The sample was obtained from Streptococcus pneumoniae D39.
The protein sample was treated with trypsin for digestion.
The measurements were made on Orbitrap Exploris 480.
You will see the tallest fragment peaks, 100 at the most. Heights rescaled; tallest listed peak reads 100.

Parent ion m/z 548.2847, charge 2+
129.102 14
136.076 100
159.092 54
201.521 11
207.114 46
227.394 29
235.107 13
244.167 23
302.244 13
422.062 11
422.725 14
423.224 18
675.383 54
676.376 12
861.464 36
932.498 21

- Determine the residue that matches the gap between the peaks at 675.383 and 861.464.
  Delta = 186.081; match: tryptophan (W) (residue mass 186.079).

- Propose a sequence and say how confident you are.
  #1 YAWGINFPK (0.99)

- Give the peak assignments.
  136.076 is imm. Y; 159.092 is imm. W; 675.383 is y6; 207.114 is a2; 861.464 is y7; 244.167 is y2; 932.498 is y8; 129.102 is y1-H2O; 422.725 is y7-NH3^2; 235.107 is b2

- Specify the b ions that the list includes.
  b2.

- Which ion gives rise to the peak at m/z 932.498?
  The peak at m/z 932.498 belongs to y8, i.e. the last 8 residues (AWGINFPK), charge 1+.

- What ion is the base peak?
  m/z: 136.076 | Ion: imm. Y | Description: the immonium ion of tyrosine

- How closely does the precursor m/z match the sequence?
  Calc. m/z 548.2847, error -0.1 ppm.